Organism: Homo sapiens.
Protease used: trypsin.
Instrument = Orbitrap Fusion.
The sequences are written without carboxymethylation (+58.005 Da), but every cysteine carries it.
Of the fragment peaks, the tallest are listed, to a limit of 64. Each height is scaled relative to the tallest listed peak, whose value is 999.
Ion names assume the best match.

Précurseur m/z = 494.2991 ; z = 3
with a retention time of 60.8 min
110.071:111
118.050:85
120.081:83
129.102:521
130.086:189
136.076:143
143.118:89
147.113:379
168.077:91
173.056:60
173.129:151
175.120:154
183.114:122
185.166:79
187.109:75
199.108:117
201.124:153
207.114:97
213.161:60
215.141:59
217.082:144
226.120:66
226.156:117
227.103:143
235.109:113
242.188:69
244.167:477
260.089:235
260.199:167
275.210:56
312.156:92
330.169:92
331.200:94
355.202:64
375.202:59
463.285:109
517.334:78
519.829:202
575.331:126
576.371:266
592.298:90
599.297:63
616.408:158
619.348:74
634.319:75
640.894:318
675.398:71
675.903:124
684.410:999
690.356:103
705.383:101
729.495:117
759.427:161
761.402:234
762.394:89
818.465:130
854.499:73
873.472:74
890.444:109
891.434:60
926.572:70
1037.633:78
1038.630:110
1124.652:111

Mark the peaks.
y(12)(2+) at 684.410, y(1)-18 at 129.102, y(2) at 244.167, y(1) at 147.113, y(11)(2+) at 640.894, y(10)(2+) at 576.371, y(9)(2+) at 519.829, y(1)-17 at 130.086, b(2) at 201.124, a(2) at 173.129, int(SE) at 217.082, b(2)-18 at 183.114, y(2)-18 at 226.156, y(8)(2+) at 463.285, y(3) at 331.200, b(3) at 330.169, b(3)-18 at 312.156, int(VS) at 187.109, y(12)-18(2+) at 675.398, int(IK) at 242.188

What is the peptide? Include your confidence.
1) ISELIKRPNVSPK	0.99

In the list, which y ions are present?
y1, y2, y3, y8, y9, y10, y11 and y12.